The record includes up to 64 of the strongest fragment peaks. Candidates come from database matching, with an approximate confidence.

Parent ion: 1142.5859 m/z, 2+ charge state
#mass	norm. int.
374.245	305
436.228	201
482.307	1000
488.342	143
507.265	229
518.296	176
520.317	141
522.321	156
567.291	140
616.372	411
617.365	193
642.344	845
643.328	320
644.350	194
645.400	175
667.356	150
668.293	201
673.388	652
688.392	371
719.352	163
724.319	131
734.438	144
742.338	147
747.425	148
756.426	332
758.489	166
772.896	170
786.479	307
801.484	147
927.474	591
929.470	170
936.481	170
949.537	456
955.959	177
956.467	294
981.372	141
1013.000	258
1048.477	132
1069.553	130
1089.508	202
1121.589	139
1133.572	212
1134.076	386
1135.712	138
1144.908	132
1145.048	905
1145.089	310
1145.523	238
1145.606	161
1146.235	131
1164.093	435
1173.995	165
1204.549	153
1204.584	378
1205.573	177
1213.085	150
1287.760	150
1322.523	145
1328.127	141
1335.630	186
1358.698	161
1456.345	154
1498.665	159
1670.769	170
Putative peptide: FLIIEGLYMNYGDLC[Carbamidomethyl]PLPR
Assignment confidence: 50%
Other possibilities: FLIIEGLYMNYGDIC[Carbamidomethyl]PLPR (50%)
I/L variants: identical fragment masses.
Precursor neutral mass: 2283.157 Da
Identified fragments, assuming the first: 482.307 [y4], 642.344 [y5], 673.388 [b6], 927.474 [y8], 949.537 [b8], 616.372 [b5], 1134.076 [precursor-NH3(2+)], 1204.584 [y10], 786.479 [b7], 374.245 [b3], 956.467 [y16(2+) iso1], 1133.572 [precursor-H2O(2+)], 1335.630 [y11], 955.959 [y16(2+)], 645.400 [a6], 1498.665 [y12]

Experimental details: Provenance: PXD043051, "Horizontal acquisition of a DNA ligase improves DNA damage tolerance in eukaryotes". Source species: Adineta vaga. Conditions of this sample: material: whole animal soluble protein extract. The enzyme used for digestion was trypsin. Instrument for these spectra: timsTOF Pro.